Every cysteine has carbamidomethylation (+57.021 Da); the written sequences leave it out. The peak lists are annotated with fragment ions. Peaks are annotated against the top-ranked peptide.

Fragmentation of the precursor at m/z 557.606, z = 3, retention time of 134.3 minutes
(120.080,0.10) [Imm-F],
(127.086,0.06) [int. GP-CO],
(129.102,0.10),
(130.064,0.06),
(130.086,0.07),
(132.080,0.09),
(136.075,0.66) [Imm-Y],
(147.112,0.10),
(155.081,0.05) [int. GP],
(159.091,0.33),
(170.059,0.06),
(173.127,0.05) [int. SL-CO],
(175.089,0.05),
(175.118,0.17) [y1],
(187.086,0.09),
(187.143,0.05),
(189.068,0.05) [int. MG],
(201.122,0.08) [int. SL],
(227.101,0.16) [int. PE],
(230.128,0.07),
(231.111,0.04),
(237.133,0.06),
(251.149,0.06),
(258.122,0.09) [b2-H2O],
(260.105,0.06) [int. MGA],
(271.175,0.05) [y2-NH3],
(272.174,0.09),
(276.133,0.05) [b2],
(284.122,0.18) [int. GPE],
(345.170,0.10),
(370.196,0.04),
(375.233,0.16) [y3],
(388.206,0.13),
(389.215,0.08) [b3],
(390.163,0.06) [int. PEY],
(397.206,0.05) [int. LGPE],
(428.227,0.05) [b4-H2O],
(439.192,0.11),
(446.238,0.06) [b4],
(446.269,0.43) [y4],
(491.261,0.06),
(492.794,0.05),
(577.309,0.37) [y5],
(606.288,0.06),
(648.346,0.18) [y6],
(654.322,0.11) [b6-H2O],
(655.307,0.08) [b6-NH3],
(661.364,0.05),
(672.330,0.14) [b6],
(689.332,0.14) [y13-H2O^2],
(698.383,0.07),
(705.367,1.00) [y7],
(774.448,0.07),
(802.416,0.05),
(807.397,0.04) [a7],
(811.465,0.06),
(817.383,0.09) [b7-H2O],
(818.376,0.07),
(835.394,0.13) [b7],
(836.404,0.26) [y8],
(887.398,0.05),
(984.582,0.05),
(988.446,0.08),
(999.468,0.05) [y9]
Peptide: QFLGPEYMGAMASLR (confidence 0.99)
Formula: C74H115N19O21S2
Theoretical neutral mass: 1669.7956 Da
Explained intensity: 69%
Precursor neutral mass: 1669.796 Da
Order not shown by the fragments: Q1-F2, P5-E6, S13-L14

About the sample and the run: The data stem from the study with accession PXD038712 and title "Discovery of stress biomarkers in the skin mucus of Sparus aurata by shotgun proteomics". Source species: Sparus aurata. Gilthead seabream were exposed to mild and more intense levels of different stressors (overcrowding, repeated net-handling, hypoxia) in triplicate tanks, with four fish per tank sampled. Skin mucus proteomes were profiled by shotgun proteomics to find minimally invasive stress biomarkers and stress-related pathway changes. The protease used was trypsin. The experiment used Q Exactive as its mass spectrometer.